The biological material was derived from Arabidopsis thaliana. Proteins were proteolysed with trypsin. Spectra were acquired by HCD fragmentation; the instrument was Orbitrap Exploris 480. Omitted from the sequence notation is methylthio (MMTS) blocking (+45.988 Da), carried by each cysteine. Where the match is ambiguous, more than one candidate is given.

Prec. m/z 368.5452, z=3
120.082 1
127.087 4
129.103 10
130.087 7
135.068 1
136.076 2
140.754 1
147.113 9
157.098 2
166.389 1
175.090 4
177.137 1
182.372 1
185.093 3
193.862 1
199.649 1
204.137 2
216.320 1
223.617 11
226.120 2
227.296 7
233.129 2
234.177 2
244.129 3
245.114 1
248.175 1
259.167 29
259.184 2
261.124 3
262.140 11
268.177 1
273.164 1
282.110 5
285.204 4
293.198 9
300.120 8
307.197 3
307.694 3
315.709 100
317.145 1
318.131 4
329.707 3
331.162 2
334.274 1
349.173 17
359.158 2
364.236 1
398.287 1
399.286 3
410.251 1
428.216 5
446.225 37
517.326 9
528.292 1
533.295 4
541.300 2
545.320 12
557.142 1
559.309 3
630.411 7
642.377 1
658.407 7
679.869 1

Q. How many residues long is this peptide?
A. Residue count: 9.

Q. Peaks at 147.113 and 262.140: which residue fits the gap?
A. The peaks are 115.027 apart, matching aspartate (D) with residue mass 115.027.

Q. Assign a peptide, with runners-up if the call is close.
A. RKPYLPSDK
Conf.: confident
Other contenders: nothing close

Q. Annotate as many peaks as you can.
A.
147.113 y1
262.140 y2
349.173 y3
175.090 y3++
446.225 y4
223.617 y4++
559.309 y5
285.204 b2
545.320 b4
273.164 b4++
658.407 b5
329.707 b5++
129.103 y1-H2O
130.087 y1-NH3
244.129 y2-H2O
245.114 y2-NH3
331.162 y3-H2O
428.216 y4-H2O
541.300 y5-H2O
268.177 b2-NH3
528.292 b4-NH3
517.326 a4
630.411 a5
282.110 int(PSD-H2O)
300.120 int(PSD)
136.076 Imm-Y

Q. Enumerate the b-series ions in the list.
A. b2, b4 and b5.

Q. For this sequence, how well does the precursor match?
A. By calculation the m/z is 368.5451, which means an error of +0.3 ppm.

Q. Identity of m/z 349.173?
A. The signal at m/z 349.173 corresponds to y3, namely the last 3 residues (SDK), charge 1+.